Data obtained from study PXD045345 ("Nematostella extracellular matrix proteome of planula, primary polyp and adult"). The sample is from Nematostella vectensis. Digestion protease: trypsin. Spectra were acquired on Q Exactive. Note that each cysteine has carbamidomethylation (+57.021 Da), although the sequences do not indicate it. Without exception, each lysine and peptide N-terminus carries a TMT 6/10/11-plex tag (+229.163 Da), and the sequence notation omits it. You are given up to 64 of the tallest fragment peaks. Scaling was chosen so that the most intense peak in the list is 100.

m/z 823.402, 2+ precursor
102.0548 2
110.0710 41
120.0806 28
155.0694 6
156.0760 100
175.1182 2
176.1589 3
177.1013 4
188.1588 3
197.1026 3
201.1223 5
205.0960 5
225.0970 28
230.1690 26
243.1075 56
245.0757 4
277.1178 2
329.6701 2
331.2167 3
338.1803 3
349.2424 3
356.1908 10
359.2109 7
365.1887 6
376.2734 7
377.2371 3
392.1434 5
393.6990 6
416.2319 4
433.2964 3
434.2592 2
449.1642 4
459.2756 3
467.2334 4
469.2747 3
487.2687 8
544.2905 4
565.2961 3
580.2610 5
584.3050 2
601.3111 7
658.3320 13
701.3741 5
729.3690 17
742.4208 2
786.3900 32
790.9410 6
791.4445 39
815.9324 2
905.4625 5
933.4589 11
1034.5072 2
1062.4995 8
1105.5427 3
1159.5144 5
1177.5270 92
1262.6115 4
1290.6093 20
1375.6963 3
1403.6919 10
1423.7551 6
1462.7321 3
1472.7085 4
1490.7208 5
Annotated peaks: 156.0760 y1+ +H, 243.1075 y2+ +S, 356.1908 y3+ +L, 469.2747 y4+ +I, 584.3050 y5+ +D, 359.2109 b1+ +E, 416.2319 b2+ +G, 487.2687 b3+ +A, 544.2905 b4+ +G, 601.3111 b5+ +G, 658.3320 b6+ +G, 729.3690 b7+ +A, 786.3900 b8+ +G, 933.4589 b9+ +F, 1062.4995 b10+ +E, 1177.5270 b11+ +D, 1290.6093 b12+ +I, 1403.6919 b13+ +L, 1490.7208 b14+ +S, 225.0970 y2-H2O+, 338.1803 y3-H2O+, 1159.5144 b11-H2O+, 1472.7085 b14-H2O+, 331.2167 a1+, 459.2756 a3+, 701.3741 a7+, 905.4625 a9+, 1034.5072 a10+, 1262.6115 a12+, 1375.6963 a13+, 1462.7321 a14+, 177.1013 internal-GF-CO, 201.1223 internal-LS, 205.0960 internal-GF, 245.0757 internal-ED, 277.1178 internal-FE, 392.1434 internal-FED, 449.1642 internal-GFED, 102.0548 imm(E), 110.0710 imm(H), 120.0806 imm(F), 230.1690 whole tag
Best match: EGAGGGAGFEDILSH [near certain]
Mods: only the fixed ones
Intensity explained: 84%
Cleavages seen: 14 of 14
From protein: Uncharacterized protein (NEMVEDRAFT_v1g118966, A7SHV1)
Taxon: Nematostella vectensis
Observed mass: 1644.789 Da
Peptide ends: one end was not made by the enzyme
Stretches of unproven order: none